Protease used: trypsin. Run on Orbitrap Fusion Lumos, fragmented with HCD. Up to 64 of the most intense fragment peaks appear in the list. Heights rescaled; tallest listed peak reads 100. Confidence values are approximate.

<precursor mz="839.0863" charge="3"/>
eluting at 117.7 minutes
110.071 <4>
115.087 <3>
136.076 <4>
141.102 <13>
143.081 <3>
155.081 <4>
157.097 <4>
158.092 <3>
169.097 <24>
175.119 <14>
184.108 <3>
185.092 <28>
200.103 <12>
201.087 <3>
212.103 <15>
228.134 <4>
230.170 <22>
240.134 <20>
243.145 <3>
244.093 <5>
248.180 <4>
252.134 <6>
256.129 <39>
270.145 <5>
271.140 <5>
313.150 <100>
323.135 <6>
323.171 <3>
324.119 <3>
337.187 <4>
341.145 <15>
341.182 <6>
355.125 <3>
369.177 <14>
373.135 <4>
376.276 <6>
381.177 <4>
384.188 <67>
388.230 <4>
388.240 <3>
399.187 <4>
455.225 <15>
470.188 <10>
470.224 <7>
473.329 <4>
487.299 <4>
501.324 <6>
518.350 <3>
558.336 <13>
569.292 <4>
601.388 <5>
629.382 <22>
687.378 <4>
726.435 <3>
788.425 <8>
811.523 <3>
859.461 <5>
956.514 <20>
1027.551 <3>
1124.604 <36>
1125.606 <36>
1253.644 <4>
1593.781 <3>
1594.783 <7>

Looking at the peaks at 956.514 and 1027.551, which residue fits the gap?
Difference 71.037, in line with alanine (A) (residue mass 71.037).

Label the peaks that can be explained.
y(1) +R 175.119
y(4) +AAA 388.230
y(5) +V 487.299
y(6) +A 558.336
y(7) +E 687.378
y(8) +T 788.425
y(9) +A 859.461
y(10) +P 956.514
y(11) +A 1027.551
y(12) +P 1124.604
y(13) +E 1253.644
y(16) +PNE 1593.781
b(2) +[+42.0106]-AA 185.092
b(3) +A 256.129
b(4) +G 313.150
b(5) +A 384.188
b(6) +A 455.225
y(1)-NH3 158.092
a(2) 157.097
a(3) 228.134
AA-CO internal 115.087
PA-CO internal 141.102
AA internal 143.081
PA internal 169.097
PN-CO internal 184.108
AAG internal 200.103
AE internal 201.087
PN internal 212.103
PAA internal 240.134
NE internal 244.093
PAT-H2O internal 252.134
PAT internal 270.145
AAGA internal 271.140
EPN-H2O internal 323.135
PAPA internal 337.187
EPN internal 341.145
APAT internal 341.182
NEE-H2O internal 355.125
PAAE internal 369.177
NEE internal 373.135
PATE internal 399.187
EPNE internal 470.188
PATEA internal 470.224
PATEAV internal 569.292
y(12) 13C 1125.606

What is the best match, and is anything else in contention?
{"[+42.0106]-AAAGAAVPAAEPNEEPAPATEAVAAAR": "very high, 99%"}

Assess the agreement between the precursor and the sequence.
Using the theoretical m/z of 839.0856, one obtains an error of +0.8 ppm.

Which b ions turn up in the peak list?
b2, b3, b4, b5 and b6.